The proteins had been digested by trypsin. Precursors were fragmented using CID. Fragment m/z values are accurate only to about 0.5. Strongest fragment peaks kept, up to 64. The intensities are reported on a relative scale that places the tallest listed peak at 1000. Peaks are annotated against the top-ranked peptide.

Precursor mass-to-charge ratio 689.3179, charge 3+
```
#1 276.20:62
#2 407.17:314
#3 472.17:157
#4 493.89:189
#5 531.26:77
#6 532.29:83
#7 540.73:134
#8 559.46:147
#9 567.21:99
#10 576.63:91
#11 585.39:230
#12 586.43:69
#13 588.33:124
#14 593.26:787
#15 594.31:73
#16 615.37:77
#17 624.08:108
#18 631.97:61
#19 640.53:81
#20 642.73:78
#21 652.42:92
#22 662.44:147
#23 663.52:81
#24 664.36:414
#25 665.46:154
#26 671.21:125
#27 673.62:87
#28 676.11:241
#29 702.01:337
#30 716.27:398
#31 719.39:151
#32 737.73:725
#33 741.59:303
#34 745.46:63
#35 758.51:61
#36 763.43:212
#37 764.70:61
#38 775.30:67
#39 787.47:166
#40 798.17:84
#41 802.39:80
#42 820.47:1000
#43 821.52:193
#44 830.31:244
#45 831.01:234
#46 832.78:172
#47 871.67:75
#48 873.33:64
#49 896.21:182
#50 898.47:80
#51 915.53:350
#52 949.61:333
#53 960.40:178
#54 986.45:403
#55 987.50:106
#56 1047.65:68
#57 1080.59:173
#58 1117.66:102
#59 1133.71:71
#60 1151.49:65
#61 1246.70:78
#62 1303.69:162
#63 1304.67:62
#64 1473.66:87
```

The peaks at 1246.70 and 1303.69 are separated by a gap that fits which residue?
The gap comes to 56.99. The residue that fits is glycine (G), residue mass 57.02.

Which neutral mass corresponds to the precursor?
That works out to 2064.932 Da: (m/z − 1.00728) × 3.

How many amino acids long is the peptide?
18 residues in total.

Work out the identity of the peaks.
y2 at 276.20, y3 at 407.17, y4 at 593.26, y5 at 664.36, y6 at 763.43, y7 at 820.47, y8 at 949.61, y9 at 1080.59, y9²⁺ at 540.73, y10 at 1151.49, y10²⁺ at 576.63, y11²⁺ at 640.53, y12²⁺ at 676.11, y13²⁺ at 741.59, y14²⁺ at 798.17, b4 at 472.17, b5 at 585.39, b6 at 716.27, b7 at 787.47, b8 at 915.53, b9 at 986.45, b9²⁺ at 493.89, b10 at 1117.66, b10²⁺ at 559.46, b11 at 1246.70, b11²⁺ at 624.08, b12 at 1303.69, b12²⁺ at 652.42, b13²⁺ at 702.01, b14 at 1473.66, b14²⁺ at 737.73, b15²⁺ at 830.31, b16²⁺ at 896.21, b17²⁺ at 960.40, y6-H2O at 745.46, y7-H2O at 802.39, y10-H2O at 1133.71, b8-NH3 at 898.47, b5-H2O or y10-H2O²⁺ at 567.21, b5 13C at 586.43, y4 13C at 594.31, y5 13C at 665.46, y7 13C at 821.52, b9 13C at 987.50, b12 13C at 1304.67

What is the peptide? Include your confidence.
INDEIMAQAMEGVAWMEK, 0.99

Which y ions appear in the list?
y2, y3, y4, y5, y6, y7, y8, y9, y10, y11, y12, y13 and y14.

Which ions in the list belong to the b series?
b4, b5, b6, b7, b8, b9, b10, b11, b12, b13, b14, b15, b16 and b17.